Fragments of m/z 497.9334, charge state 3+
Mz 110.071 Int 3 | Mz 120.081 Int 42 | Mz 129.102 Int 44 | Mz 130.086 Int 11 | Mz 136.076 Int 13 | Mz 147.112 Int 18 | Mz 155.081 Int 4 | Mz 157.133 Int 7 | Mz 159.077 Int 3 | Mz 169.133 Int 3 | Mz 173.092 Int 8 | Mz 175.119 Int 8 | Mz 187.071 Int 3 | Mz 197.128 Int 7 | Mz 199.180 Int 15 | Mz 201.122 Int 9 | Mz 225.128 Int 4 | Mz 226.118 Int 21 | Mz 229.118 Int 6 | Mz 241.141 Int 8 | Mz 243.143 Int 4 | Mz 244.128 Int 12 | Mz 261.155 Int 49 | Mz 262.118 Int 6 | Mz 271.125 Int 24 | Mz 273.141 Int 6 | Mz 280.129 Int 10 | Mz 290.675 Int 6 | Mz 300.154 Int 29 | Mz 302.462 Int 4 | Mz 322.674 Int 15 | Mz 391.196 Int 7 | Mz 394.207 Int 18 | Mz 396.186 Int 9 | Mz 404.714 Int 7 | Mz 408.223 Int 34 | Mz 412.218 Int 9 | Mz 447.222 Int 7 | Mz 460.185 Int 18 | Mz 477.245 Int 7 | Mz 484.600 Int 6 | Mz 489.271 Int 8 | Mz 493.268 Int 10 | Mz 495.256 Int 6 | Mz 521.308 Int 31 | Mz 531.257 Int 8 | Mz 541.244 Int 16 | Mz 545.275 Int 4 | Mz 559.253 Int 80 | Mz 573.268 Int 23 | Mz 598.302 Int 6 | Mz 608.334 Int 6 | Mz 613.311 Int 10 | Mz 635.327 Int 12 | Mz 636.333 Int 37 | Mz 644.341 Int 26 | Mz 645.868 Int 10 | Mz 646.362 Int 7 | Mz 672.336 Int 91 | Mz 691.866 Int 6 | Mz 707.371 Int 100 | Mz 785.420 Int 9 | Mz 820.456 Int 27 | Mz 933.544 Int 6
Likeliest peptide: VPGASM(ox)ILADLFNK, probability 99%
Chemical formula: C67H110N16O20S | Theoretical neutral mass: 1490.7803 Da | Precursor mass error: -1.3 ppm | Intensity explained: 77%
Labelled peaks:
Mz 110.071 Int 3 unknown | Mz 120.081 Int 42 Imm-F | Mz 129.102 Int 44 y1-H2O | Mz 130.086 Int 11 y1-NH3 | Mz 136.076 Int 13 unknown | Mz 147.112 Int 18 y1 | Mz 155.081 Int 4 int PG | Mz 157.133 Int 7 unknown | Mz 159.077 Int 3 int AS | Mz 169.133 Int 3 a2 | Mz 173.092 Int 8 unknown | Mz 175.119 Int 8 unknown | Mz 187.071 Int 3 int AD | Mz 197.128 Int 7 b2 | Mz 199.180 Int 15 unknown | Mz 201.122 Int 9 int DL-CO | Mz 225.128 Int 4 unknown | Mz 226.118 Int 21 int PGA | Mz 229.118 Int 6 int DL | Mz 241.141 Int 8 unknown | Mz 243.143 Int 4 y2-H2O | Mz 244.128 Int 12 y2-NH3 | Mz 261.155 Int 49 y2 | Mz 262.118 Int 6 int FN | Mz 271.125 Int 24 unknown | Mz 273.141 Int 6 unknown | Mz 280.129 Int 10 unknown | Mz 290.675 Int 6 unknown | Mz 300.154 Int 29 int LAD | Mz 302.462 Int 4 unknown | Mz 322.674 Int 15 unknown | Mz 391.196 Int 7 y3-NH3 | Mz 394.207 Int 18 b5-H2O | Mz 396.186 Int 9 unknown | Mz 404.714 Int 7 unknown | Mz 408.223 Int 34 y3 | Mz 412.218 Int 9 b5 | Mz 447.222 Int 7 int ADLF | Mz 460.185 Int 18 int PGASM(ox) | Mz 477.245 Int 7 unknown | Mz 484.600 Int 6 unknown | Mz 489.271 Int 8 unknown | Mz 493.268 Int 10 unknown | Mz 495.256 Int 6 b6-CH4SO | Mz 521.308 Int 31 y4 | Mz 531.257 Int 8 a6 | Mz 541.244 Int 16 b6-H2O | Mz 545.275 Int 4 unknown | Mz 559.253 Int 80 b6 | Mz 573.268 Int 23 int PGASM(ox)I | Mz 598.302 Int 6 unknown | Mz 608.334 Int 6 unknown | Mz 613.311 Int 10 unknown | Mz 635.327 Int 12 unknown | Mz 636.333 Int 37 y5 | Mz 644.341 Int 26 a7 | Mz 645.868 Int 10 unknown | Mz 646.362 Int 7 unknown | Mz 672.336 Int 91 b7 | Mz 691.866 Int 6 unknown | Mz 707.371 Int 100 y6 | Mz 785.420 Int 9 b8 | Mz 820.456 Int 27 y7 | Mz 933.544 Int 6 y8

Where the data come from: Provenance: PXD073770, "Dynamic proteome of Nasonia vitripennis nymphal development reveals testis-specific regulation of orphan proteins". Species of origin: Nasonia vitripennis. Protease: trypsin. What were the spectra measured on? Q Exactive HF.